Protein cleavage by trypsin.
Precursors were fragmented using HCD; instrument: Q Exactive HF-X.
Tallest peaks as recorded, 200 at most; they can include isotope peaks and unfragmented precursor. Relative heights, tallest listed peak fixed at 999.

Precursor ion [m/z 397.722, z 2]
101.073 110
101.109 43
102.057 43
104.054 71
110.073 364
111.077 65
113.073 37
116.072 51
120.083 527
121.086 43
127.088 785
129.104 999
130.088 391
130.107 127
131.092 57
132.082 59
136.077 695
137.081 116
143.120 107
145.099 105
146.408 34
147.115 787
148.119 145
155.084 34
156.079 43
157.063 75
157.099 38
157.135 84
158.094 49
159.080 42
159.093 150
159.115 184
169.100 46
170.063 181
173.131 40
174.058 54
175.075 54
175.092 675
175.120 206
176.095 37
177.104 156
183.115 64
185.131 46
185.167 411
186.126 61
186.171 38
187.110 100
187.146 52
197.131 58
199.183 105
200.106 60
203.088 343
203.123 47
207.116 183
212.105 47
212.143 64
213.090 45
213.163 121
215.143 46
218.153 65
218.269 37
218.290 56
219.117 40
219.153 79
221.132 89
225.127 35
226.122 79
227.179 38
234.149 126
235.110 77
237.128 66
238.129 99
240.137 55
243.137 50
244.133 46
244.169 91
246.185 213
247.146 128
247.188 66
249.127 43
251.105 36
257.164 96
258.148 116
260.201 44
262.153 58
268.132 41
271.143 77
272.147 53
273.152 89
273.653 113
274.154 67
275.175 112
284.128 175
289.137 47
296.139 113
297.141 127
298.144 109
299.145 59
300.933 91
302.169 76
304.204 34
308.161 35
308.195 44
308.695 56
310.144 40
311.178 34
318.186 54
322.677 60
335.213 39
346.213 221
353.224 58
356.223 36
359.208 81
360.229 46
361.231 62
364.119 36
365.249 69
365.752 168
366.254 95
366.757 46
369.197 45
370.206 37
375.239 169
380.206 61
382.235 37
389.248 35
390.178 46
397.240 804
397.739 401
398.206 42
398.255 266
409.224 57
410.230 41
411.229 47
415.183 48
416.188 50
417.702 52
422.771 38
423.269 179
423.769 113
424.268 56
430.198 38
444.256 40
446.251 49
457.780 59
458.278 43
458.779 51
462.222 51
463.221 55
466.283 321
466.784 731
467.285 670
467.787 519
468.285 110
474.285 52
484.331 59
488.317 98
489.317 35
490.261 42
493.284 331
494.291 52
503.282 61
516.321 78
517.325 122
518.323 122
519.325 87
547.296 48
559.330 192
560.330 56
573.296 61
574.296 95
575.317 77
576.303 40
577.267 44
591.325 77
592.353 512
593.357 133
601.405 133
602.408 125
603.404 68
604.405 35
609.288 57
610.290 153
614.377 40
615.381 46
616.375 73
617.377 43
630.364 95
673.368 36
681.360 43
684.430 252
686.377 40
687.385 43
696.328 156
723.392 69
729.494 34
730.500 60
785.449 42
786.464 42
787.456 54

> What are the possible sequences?
AMVFAQK
How sure: 0.99

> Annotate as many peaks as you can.
101.073 → immonium Q
101.109 → immonium K
104.054 → immonium M
120.083 → immonium F
121.086 → immonium F M+1
129.104 → y1-18
130.088 → y1-17
130.107 → y1-18 M+1
131.092 → y1-17 M+1
147.115 → y1
148.119 → y1 M+1
175.092 → a2
176.095 → a2 M+1
203.088 → b2
247.146 → y4(2+)
257.164 → y2-18
258.148 → y2-17
275.175 → y2
318.186 → int(VFA)
346.213 → y3
493.284 → y4
494.291 → y4 M+1
592.353 → y5
593.357 → y5 M+1
723.392 → y6

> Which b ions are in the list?
b2.